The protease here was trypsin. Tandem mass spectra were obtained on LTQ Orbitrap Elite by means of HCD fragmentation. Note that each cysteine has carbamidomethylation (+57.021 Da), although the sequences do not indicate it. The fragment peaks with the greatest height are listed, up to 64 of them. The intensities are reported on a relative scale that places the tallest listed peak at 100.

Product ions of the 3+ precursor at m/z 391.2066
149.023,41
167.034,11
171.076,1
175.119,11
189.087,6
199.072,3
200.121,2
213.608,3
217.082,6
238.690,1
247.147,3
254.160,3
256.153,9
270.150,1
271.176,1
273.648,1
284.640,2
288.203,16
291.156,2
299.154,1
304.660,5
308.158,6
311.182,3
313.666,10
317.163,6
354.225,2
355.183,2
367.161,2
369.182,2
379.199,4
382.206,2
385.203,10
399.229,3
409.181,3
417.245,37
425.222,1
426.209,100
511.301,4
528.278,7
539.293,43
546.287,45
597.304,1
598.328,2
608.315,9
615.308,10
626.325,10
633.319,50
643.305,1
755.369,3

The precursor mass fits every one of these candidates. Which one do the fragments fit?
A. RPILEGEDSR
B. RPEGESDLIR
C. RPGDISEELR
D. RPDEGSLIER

It is C, RPGDISEELR. Ion matches (b and y): 2 for A, 3 for B, 16 for C and 5 for D.

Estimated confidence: near certain, 99%
Ion assignments: 175.119 [y1], 189.087 [int(SE-CO)], 199.072 [int(SE-H2O)], 200.121 [y3-H2O^2+], 213.608 [b4^2+], 217.082 [int(SE)], 254.160 [b2], 270.150 [b5^2+], 271.176 [y2-NH3], 273.648 [y4^2+], 288.203 [y2], 304.660 [b6-H2O^2+], 308.158 [y5-H2O^2+], 311.182 [b3], 313.666 [b6^2+], 317.163 [y5^2+], 369.182 [b7-H2O^2+], 385.203 [prec-H2O^3+], 409.181 [b4-NH3], 417.245 [y3], 426.209 [b4], 511.301 [a5], 528.278 [y4-H2O], 539.293 [b5], 546.287 [y4], 598.328 [a6], 608.315 [b6-H2O], 615.308 [y5-H2O], 626.325 [b6], 633.319 [y5], 755.369 [b7]